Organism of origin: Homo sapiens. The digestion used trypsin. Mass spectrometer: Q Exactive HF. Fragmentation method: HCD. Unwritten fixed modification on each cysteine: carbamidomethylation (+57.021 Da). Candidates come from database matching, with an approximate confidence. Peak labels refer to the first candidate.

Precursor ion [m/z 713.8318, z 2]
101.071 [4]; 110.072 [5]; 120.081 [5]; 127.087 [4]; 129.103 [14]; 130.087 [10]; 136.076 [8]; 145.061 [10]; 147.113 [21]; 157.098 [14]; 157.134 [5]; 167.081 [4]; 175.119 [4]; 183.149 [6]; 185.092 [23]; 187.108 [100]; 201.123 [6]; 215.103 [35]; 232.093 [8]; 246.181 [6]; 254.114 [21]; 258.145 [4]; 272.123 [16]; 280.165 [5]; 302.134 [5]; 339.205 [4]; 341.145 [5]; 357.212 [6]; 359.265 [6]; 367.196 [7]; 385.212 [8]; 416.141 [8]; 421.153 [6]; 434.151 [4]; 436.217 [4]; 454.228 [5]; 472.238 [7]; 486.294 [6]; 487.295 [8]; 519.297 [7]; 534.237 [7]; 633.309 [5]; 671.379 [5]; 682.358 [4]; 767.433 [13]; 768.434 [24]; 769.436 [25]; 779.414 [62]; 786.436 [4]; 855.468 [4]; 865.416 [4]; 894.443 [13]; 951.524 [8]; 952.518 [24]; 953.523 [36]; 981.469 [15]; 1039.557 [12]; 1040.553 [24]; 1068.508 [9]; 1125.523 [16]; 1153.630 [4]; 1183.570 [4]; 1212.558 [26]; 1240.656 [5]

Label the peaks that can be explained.
147.113 -> y_1 | 246.181 -> y_2 | 359.265 -> y_3 | 519.297 -> y_4 | 682.358 -> y_5 | 779.414 -> y_6 | 894.443 -> y_7 | 981.469 -> y_8 | 1068.508 -> y_9 | 1125.523 -> y_10 | 1212.558 -> y_11 | 215.103 -> b_2 | 302.134 -> b_3 | 129.103 -> y_1-H2O | 130.087 -> y_1-NH3 | 341.145 -> b_4-H2O | 187.108 -> a_2 | 145.061 -> int SG | 232.093 -> int SGS | 421.153 -> int PYC | 534.237 -> int PYCL | 633.309 -> int PYCLV | 136.076 -> Y immonium

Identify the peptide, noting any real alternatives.
1. DVSGSSDPYCLVK, 99%